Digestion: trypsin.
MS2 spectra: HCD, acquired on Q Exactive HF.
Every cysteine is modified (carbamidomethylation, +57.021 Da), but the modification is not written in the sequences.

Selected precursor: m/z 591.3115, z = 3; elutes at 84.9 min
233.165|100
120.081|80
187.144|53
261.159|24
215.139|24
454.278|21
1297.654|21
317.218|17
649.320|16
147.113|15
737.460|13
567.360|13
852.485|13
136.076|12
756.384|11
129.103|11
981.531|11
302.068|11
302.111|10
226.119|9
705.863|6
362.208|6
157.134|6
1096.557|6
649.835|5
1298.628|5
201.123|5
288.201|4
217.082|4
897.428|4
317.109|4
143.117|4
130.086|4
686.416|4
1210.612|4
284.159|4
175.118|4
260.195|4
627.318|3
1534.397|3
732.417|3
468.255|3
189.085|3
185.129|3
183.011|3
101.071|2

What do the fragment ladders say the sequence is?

The precursor at m/z 591.3115, charge 3+, has a neutral mass of 1770.913 Da.

Reading the y ions from the C-terminus, with water plus a proton (19.018) as the start:
y1 147.113: +128.095 = K
y2 260.195: +113.082 = L/I
y3 317.218: +57.023 = G
y4 454.278: +137.060 = H
y5 567.360: +113.082 = L/I
y7 737.460: +170.100 = a gap that may be A + V, or G + L/I (this step gives no order)
y8 852.485: +115.025 = D
y9 981.531: +129.046 = E
y10 1096.557: +115.026 = D
y11 1210.612: +114.055 = N
y12 1297.654: +87.042 = S
From the end of the y ladder to the whole peptide (MH+): 474.27 = an unresolved gap

b ions, from the N-terminus, starting at a proton (1.007):
b2 261.159: +260.152 = a gap that may be F + L/I (this step gives no order)
b3 362.208: +101.049 = T

Between the cleavages of b 362.208 and y 1297.654, by the precursor mass: 113.07 = L/I

From these steps alone: <gap 260.152>TLSNDED<gap 170.100>LHGLK. Leu and Ile weigh the same, so both are written L.

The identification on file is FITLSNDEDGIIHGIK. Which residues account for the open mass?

260.152 = FI (calculated 260.152)
170.100 = GI (calculated 170.106)
Peptide mass: 1770.915 Da (calculated).

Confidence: 99%
Peak assignments:
120.081: F immonium
129.103: y1-H2O
130.086: y1-NH3
147.113: y1
187.144: internal IT-CO
201.123: internal LS
215.139: internal IT
233.165: a2
260.195: y2
261.159: b2
317.109: internal SND
317.218: y3
362.208: b3
454.278: y4
567.360: y5
649.320: y12++
705.863: y13++
737.460: y7
756.384: y14++
852.485: y8
981.531: y9
1096.557: y10
1210.612: y11
1297.654: y12